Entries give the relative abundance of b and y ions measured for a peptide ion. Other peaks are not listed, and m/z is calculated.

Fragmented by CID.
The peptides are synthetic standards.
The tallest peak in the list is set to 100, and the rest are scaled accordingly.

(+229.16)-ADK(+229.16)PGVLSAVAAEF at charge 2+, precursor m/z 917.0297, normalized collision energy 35
301.2073 1 b1
416.2343 14 b2
570.3631 9 b7^2+
613.8791 17 b8^2+
649.3976 23 b9^2+
698.9318 77 b10^2+
709.4163 1 y12^2+
734.4504 95 b11^2+
766.9297 1 y13^2+
769.9689 76 b12^2+
773.4922 11 b3
807.4247 2 y8
834.4902 100 b13^2+
1026.6348 4 b6
1060.5674 3 y11
1139.7189 5 b7
1226.7509 2 b8
1297.7880 3 b9
1396.8564 3 b10
1417.8252 7 y12
1467.8936 1 b11
1532.8522 1 y13

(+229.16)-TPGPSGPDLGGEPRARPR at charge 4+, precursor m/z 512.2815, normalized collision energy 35
251.4928 2 y6^3+
331.2179 12 b1
332.5213 2 y9^3+
376.7355 18 y6^2+
428.2728 1 y3
441.2568 100 y7^2+
459.9164 52 y13^3+
485.2921 48 b3
488.9271 5 y14^3+
498.2783 50 y9^2+
499.3099 43 y4
521.2780 13 y15^3+
540.2844 1 y16^3+
554.8203 16 y10^2+
572.6360 6 y17^3+
592.3181 3 b16^3+
612.3338 9 y11^2+
624.6690 5 b17^3+
655.4111 1 y5
660.8602 48 y12^2+
669.3769 15 b5
689.3709 16 y13^2+
726.3984 21 b6
732.8870 25 y14^2+
781.4133 1 y15^2+
809.9241 1 y16^2+
938.5279 3 y8

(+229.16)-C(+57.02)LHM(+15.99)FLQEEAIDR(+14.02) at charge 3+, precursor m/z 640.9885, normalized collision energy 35
189.1346 10 y1
304.1616 9 y2
309.1663 2 y5^2+
320.6756 47 b3^2+
390.2009 18 b1
394.1933 100 b4^2+
417.2456 16 y3
437.7169 6 y7^2+
467.7274 87 b5^2+
488.2827 29 y4
494.2589 9 y8^2+
503.2849 32 b2
524.2695 57 b6^2+
567.7931 14 y9^2+
588.2988 65 b7^2+
617.3253 82 y5
641.3108 3 y10^2+
652.8201 29 b8^2+
709.8403 21 y11^2+
717.3414 35 b9^2+
746.3679 61 y6
752.8599 26 b10^2+
766.3823 6 y12^2+
787.3792 8 b4
809.4020 18 b11^2+
866.9155 37 b12^2+
874.4265 95 y7
934.4476 5 b5
987.5106 34 y8
1047.5317 8 b6
1134.5790 20 y9
1175.5903 2 b7
1281.6144 1 y10

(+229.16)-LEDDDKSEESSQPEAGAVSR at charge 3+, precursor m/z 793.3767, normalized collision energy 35
262.1510 5 y2
280.6612 3 y6^2+
361.2194 8 y3
393.7089 3 y8^2+
472.2969 3 b2
473.2400 13 b6^2+
489.2780 13 y5
544.7702 5 y11^2+
560.3151 34 y6
581.2773 13 b8^2+
645.7986 32 b9^2+
673.8127 3 y13^2+
689.3577 50 y7
702.3508 18 b4
732.8306 32 b11^2+
781.3763 21 y15^2+
786.4105 100 y8
845.3863 13 b13^2+
896.4032 45 y17^2+
909.9076 16 b14^2+
914.4690 24 y9
945.4727 37 b6
953.9167 29 y18^2+
1001.5010 29 y10
1009.4554 8 b17^2+
1032.5046 8 b7
1058.9896 13 b18^2+
1088.5331 18 y11
1102.5056 8 b19^2+
1217.5757 21 y12
1377.6219 8 b10
1592.7125 3 b12

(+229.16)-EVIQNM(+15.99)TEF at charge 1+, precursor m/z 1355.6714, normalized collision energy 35
458.2812 20 b2
543.2119 5 y4
571.3653 36 b3
657.2549 1 y5
699.4238 50 b4
785.3134 11 y6
813.4668 49 b5
898.3975 4 y7
960.5022 25 b6
997.4659 24 y8
1061.5498 24 b7
1190.5924 100 b8

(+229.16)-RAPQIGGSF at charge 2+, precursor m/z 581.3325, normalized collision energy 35
166.0863 4 y1
253.1183 17 y2
310.1397 3 y3
341.7135 41 b4^2+
367.1612 7 y4
386.2713 32 b1
398.2556 25 b5^2+
426.7663 30 b6^2+
455.2770 56 b7^2+
457.3084 26 b2
480.2453 16 y5
498.7930 100 b8^2+
554.3612 14 b3
608.3038 2 y6
682.4198 26 b4
705.3566 30 y7
776.3937 10 y8
795.5038 21 b5
852.5253 11 b6
909.5468 15 b7
996.5788 5 b8

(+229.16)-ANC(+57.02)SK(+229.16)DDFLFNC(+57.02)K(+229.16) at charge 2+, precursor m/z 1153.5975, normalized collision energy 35
376.2757 6 y1
415.2502 2 b2
536.3064 10 y2
567.8025 3 b6^2+
575.2809 2 b3
625.3160 6 b7^2+
650.3493 18 y3
662.3129 2 b4
698.8502 1 b8^2+
755.3922 3 b9^2+
797.4177 23 y4
822.9446 2 y9^2+
828.9265 2 b10^2+
866.4606 3 y10^2+
885.9479 7 b11^2+
910.5018 12 y5
946.4760 4 y11^2+
965.9632 3 b12^2+
1003.4974 15 y12^2+
1019.5708 11 b5
1057.5702 100 y6
1134.5978 58 b6
1172.5972 52 y7
1249.6248 85 b7
1287.6241 9 y8
1396.6931 11 b8
1509.7772 14 b9
1644.8820 2 y9
1656.8456 11 b10
1731.9141 3 y10
1770.8885 7 b11
1891.9447 2 y11
1930.9192 2 b12

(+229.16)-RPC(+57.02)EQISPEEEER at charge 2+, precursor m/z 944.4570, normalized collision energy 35
304.1616 28 y2
386.2713 29 b1
433.2041 14 y3
550.7896 5 b7^2+
562.2467 30 y4
599.3160 1 b8^2+
623.2833 1 y10^2+
643.3547 2 b3
663.8373 7 b9^2+
691.2893 4 y5
728.3586 16 b10^2+
772.3973 33 b4
788.3421 22 y6
792.8799 10 b11^2+
857.4012 23 b12^2+
875.3741 13 y7
900.4559 30 b5
988.4582 11 y8
1013.5400 13 b6
1100.5720 22 b7
1116.5167 22 y9
1197.6248 1 b8
1245.5593 5 y10
1326.6674 49 b9
1455.7100 31 b10
1502.6428 100 y12
1584.7526 55 b11
1713.7952 53 b12

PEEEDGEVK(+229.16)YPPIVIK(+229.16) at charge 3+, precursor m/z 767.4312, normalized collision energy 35
356.1452 3 b3
376.2757 10 y1
399.7862 4 y5^2+
448.3125 98 y6^2+
485.1878 4 b4
489.3598 15 y2
529.8442 5 y7^2+
588.4282 18 y3
600.2148 9 b5
621.8062 26 b9^2+
701.5123 7 y4
703.3379 100 b10^2+
708.4731 12 y8^2+
751.8643 20 b11^2+
786.2788 3 b7
798.5651 25 y5
800.3906 6 b12^2+
822.5287 2 y10^2+
851.0394 11 y11^2+
856.9327 16 b13^2+
885.3472 4 b8
895.6178 76 y6
906.4669 12 b14^2+
908.5529 5 y12^2+
963.0089 4 b15^2+
973.0742 4 y13^2+
1037.5955 9 y14^2+
1058.6812 8 y7
1102.1167 2 y15^2+
1242.6051 3 b9
1405.6685 29 b10

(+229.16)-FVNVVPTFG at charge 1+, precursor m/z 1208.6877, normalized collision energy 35
377.2386 4 b1
421.2082 2 y4
476.3070 7 b2
590.3500 29 b3
689.4184 51 b4
788.4868 100 b5
885.5396 1 b6
986.5872 6 b7
1133.6556 10 b8